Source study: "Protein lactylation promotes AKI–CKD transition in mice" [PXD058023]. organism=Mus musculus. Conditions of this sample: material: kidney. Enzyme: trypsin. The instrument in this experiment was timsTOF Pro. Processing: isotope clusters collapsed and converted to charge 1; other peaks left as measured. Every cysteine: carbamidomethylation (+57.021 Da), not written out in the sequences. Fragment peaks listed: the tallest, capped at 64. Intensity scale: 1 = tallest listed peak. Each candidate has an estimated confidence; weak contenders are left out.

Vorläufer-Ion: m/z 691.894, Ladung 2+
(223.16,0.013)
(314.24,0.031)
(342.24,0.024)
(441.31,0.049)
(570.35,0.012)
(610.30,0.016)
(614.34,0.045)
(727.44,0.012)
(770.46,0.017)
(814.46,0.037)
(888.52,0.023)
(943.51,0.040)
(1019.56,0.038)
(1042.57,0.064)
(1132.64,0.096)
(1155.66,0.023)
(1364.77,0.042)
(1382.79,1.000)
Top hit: HLIMDVK(+86.04)ALTR
Estimated confidence: 40%
Measured neutral mass: 1381.773 Da
Peak identities: a2 = 223.16 | b5 = 610.30 | y7 = 888.52 | y8 = 1019.56 | y9 = 1132.64 | parent = 1382.79